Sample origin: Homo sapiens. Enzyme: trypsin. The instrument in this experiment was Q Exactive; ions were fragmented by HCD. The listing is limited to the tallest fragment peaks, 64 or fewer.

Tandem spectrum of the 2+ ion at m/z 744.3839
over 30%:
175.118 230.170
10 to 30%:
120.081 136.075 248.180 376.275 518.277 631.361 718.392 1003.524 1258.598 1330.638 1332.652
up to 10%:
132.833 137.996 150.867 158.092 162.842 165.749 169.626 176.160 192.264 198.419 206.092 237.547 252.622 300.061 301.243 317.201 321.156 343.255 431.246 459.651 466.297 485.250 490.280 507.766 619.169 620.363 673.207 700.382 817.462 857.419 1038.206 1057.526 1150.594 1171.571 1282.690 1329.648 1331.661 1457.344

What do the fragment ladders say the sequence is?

The precursor ion (m/z 744.3839, charge 2+) has a neutral mass of 1486.753 Da.

The y series is read from the C-terminus and starts from water plus a proton (19.018):
y1 175.118: +156.100 = R
y3 485.250: +310.132 = a gap that could be F + Y
y ion 857.419: +372.169 = perhaps W + W
y ion 1057.526: +200.107 = a gap that could be L/I + S, or T + V
y ion 1171.571: +114.045 = N
The gap from the last y ion to the whole peptide (MH+) is 316.19, which corresponds to S with the terminal +229.16

b ladder (N-terminus first), start = proton (1.007):
b1 317.201: +316.194 = S with the terminal +229.16
b2 431.246: +114.045 = N
b3 518.277: +87.031 = S
b4 631.361: +113.084 = L/I
b5 718.392: +87.031 = S
b6 817.462: +99.070 = V
b ion 1003.524: +186.062 = a gap that could be W, or A + D, or E + G
b ion 1150.594: +147.070 = F
From the last b ion to the whole peptide (MH+, less water): 319.16 = a gap that could be R + Y

The complement of y 175.118 lies 163.06 from b 1150.594: Y

Sequence with mass gaps: [TMT6plex]-SNSLSV[186.062]FYR. Any L could be I.

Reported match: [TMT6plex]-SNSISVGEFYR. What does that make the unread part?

GE weighs 186.064, for the gap of 186.062.
The whole peptide comes to 1486.762 Da, against 1486.753 measured.

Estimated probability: 90%
Ions assigned:
* 120.08 = imm. F
* 136.08 = imm. Y
* 158.09 = y1-NH3
* 175.12 = y1
* 230.17 = tag ion
* 317.20 = b1
* 321.16 = y2-NH3
* 431.25 = b2
* 485.25 = y3
* 490.28 = a3
* 518.28 = b3
* 631.36 = b4
* 700.38 = b5-H2O
* 718.39 = b5
* 817.46 = b6
* 857.42 = y7
* 1003.52 = b8
* 1057.53 = y9
* 1150.59 = b9
* 1171.57 = y10